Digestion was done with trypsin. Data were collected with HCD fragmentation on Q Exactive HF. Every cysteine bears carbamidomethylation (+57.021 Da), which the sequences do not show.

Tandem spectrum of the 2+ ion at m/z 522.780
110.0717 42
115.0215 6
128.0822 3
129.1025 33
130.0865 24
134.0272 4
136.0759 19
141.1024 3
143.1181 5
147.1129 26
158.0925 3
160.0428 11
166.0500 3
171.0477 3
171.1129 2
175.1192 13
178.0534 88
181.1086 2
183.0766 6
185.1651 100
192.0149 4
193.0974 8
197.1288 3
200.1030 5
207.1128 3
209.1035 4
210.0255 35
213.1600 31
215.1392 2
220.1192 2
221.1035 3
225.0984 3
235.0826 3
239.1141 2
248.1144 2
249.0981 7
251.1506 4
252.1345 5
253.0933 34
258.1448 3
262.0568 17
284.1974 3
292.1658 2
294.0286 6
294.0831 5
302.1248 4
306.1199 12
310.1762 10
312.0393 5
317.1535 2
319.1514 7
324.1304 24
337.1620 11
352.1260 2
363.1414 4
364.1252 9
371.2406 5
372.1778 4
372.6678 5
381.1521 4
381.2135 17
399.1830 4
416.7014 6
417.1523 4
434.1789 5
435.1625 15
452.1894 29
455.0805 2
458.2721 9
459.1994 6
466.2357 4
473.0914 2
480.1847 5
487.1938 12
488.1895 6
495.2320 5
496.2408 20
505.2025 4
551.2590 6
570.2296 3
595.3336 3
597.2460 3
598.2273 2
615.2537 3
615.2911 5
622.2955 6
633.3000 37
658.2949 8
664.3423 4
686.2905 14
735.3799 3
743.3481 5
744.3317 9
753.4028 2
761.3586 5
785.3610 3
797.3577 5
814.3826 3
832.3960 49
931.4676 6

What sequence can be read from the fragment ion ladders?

Taking the precursor at m/z 522.780 with its charge of 2+, we get a neutral mass of 1043.545 Da.

Beginning at water plus a proton (19.018), read the y ions from the C-terminus:
y1 147.1129: +128.0951 = K
y2 310.1762: +163.0633 = Y
y3 381.2135: +71.0373 = A
y4 496.2408: +115.0273 = D
y5 633.3000: +137.0592 = H
y6 761.3586: +128.0586 = Q
y7 832.3960: +71.0374 = A
y8 931.4676: +99.0716 = V
The last y ion falls 113.09 short of MH+, which corresponds to L/I

b series, reading in from the N-terminus, initial value a proton (1.007):
b2 213.1600: +212.1527 = a gap that fits L/I + V (order open)
b3 284.1974: +71.0374 = A
b ion 664.3423: +380.1449 = a gap (residues unknown)
b ion 735.3799: +71.0376 = A
From the final b ion to the whole peptide (MH+ minus water): 291.16 = a gap that fits K + Y (order open)

We match the spectrum to LVAQHDAYK, calculated mass 1043.540 Da. The masses do not tell L from I, so that choice is not read from the ladders.

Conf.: 0.99
Assignments: 147.11 = y1; 310.18 = y2; 381.21 = y3; 496.24 = y4; 633.30 = y5; 317.15 = y5(2+); 761.36 = y6; 832.40 = y7; 416.70 = y7(2+); 931.47 = y8; 466.24 = y8(2+); 213.16 = b2; 284.20 = b3; 664.34 = b6; 735.38 = b7; 129.10 = y1-18; 130.09 = y1-17; 292.17 = y2-18; 615.29 = y5-18; 743.35 = y6-18; 744.33 = y6-17; 372.18 = y6-18(2+); 372.67 = y6-17(2+); 814.38 = y7-18; 185.17 = a2; 143.12 = int VA-28; 171.11 = int VA; 200.10 = int AQ; 225.10 = int HD-28; 253.09 = int HD; 324.13 = int HDA; 337.16 = int AQH; 381.15 = int QHD; 452.19 = int AQHD; 487.19 = int HDAY; 110.07 = immonium H; 136.08 = immonium Y